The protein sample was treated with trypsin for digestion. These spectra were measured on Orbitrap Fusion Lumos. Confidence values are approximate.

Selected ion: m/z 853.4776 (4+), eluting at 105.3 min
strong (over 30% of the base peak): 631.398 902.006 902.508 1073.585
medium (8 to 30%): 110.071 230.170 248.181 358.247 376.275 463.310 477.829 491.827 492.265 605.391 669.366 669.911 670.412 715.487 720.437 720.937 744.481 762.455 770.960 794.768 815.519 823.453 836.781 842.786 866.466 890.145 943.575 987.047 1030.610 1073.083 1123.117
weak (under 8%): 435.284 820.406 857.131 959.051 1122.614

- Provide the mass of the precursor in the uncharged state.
  3409.881 Da, from (m/z − 1.00728) × 4.

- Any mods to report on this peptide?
  Yes, modified as follows: a TMT 6/10/11-plex tag on the N-terminus, a TMT 6/10/11-plex tag on K2 and a TMT 6/10/11-plex tag on K27.

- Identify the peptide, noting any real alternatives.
  (+229.16)-QK(+229.16)PGIVQETTFDLGGDVHSGAALPASK(+229.16)
ID confidence: very high

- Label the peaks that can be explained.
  {"y1": 376.275, "y2": 463.310, "y4": 631.398, "y5": 744.481, "y6": 815.519, "y8": 943.575, "y9": 1030.610, "b2": 715.487, "b2^2": 358.247, "b4^2": 435.284, "b5^2": 491.827, "b7^2": 605.391, "b8^2": 669.911, "b9^2": 720.437, "b10^2": 770.960, "b12^2": 902.006, "b16^2": 1073.083, "b17^2": 1122.614, "Imm-H": 110.071, "intact tag": 230.170, "b8^2 iso1": 670.412, "b9^2 iso1": 720.937, "b12^2 iso1": 902.508, "b16^2 iso1": 1073.585, "b17^2 iso1": 1123.117}

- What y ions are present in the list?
  y1, y2, y4, y5, y6, y8 and y9.